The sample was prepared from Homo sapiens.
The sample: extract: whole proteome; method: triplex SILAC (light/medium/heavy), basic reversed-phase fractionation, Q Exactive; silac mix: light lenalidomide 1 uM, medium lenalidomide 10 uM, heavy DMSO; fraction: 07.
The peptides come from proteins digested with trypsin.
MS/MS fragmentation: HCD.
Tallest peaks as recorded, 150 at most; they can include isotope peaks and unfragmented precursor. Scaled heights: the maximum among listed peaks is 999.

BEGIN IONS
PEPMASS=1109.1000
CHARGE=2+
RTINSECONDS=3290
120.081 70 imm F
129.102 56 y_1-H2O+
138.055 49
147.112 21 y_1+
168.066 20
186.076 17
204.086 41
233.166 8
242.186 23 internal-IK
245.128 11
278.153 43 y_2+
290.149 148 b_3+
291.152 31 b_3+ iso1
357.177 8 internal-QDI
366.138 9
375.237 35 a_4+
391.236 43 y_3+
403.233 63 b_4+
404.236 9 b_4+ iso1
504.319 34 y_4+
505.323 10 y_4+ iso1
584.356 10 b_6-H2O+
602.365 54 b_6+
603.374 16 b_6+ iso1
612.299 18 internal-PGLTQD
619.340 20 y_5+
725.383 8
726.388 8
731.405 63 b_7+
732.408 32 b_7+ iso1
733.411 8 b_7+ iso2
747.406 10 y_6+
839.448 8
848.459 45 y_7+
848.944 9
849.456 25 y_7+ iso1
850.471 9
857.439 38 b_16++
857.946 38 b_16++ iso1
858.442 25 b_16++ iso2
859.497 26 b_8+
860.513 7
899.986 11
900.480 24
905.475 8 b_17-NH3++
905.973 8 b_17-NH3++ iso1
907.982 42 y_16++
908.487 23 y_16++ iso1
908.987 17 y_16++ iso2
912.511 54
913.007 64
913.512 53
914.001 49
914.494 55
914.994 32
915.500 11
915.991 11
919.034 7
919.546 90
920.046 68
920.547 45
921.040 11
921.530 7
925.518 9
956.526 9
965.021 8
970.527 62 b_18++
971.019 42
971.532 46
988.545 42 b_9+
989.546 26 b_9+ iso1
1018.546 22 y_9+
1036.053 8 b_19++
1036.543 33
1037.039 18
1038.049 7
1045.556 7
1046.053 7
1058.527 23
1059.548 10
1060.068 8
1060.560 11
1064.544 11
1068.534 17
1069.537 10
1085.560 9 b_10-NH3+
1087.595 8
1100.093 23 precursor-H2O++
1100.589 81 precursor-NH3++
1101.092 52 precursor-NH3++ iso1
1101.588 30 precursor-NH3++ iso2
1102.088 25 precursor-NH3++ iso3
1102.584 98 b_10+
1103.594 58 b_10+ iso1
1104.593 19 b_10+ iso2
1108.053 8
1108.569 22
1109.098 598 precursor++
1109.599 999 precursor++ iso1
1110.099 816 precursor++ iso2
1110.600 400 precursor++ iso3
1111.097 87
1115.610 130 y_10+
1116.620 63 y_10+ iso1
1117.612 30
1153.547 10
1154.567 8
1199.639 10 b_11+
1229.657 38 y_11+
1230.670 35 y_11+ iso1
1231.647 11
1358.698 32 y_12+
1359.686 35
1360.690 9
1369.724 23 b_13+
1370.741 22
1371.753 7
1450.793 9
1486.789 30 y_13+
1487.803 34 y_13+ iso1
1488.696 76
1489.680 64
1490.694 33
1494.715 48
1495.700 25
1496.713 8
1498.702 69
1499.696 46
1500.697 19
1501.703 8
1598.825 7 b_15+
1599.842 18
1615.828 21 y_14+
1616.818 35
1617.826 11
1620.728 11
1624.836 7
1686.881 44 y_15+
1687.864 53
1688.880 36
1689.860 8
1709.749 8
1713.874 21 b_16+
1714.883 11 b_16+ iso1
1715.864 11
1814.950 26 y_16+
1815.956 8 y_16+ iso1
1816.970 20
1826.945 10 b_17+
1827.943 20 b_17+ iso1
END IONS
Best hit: AAFIKAEKENPGLTQDIIMK, probability 99%
Modifications: none
Calculated mass: 2216.1875 Da
From protein: Programmed cell death protein 10 (PDCD10, Q9BUL8)
Taxon: Homo sapiens
Order not fixed by the main ion series: A1-F3, G12-L13